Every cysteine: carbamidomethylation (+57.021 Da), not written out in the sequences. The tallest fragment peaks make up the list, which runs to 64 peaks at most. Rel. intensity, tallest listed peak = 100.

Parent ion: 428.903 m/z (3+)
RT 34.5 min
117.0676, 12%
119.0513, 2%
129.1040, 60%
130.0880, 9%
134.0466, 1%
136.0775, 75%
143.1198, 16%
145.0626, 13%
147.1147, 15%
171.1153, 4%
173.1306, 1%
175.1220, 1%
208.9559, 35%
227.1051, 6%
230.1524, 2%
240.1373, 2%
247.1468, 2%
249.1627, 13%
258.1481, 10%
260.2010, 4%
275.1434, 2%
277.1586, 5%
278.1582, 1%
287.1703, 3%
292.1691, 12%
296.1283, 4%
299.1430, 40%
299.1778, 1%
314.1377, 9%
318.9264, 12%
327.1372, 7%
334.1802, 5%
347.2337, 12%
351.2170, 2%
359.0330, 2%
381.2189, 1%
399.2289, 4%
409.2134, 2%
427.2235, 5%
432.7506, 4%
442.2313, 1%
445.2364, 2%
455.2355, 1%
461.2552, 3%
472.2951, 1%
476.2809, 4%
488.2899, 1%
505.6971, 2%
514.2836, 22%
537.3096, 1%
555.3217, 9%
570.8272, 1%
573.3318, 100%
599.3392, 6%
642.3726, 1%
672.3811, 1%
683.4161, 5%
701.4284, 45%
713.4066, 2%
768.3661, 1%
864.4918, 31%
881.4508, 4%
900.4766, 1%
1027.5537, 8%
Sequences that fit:
1) SGIYYKPESLK, very strong
Elemental formula: C60H93N13O18 | Theoretical neutral mass: 1283.6762 Da | Share of listed intensity explained: 87% | Bond coverage: 10 of 10 | Protein match: L-2-hydroxyglutarate dehydrogenase, mitochondrial (L2HGDH, Q9H9P8) | Position in protein: 99-109 | Species: Homo sapiens | Residues the ladder does not order: none
Interpreted peaks: 117.07 (a2), 129.10 (y1-H2O), 130.09 (y1-NH3), 136.08 (imm Y), 143.12 (int. GI-CO), 145.06 (b2), 147.11 (y1), 171.12 (int. GI), 227.11 (int. PE), 230.15 (a3), 240.14 (b3-H2O), 249.16 (int. IY-CO), 258.15 (b3), 260.20 (y2), 277.16 (int. IY), 287.17 (y5 2+), 292.17 (int. YK), 296.13 (int. PES-H2O), 299.14 (int. YY-CO), 314.14 (int. PES), 327.14 (int. YY), 334.18 (int. GIY), 347.23 (y3), 351.22 (y6 2+), 427.22 (int. PESL), 432.75 (y7 2+), 455.24 (int. YYK), 476.28 (y4), 514.28 (y8 2+), 555.32 (y5-H2O), 570.83 (y9 2+), 573.33 (y5), 599.34 (y10 2+), 683.42 (y6-H2O), 701.43 (y6), 864.49 (y7), 1027.55 (y8)

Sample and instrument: The sample material stems from Homo sapiens. MS2 fragmentation method: HCD.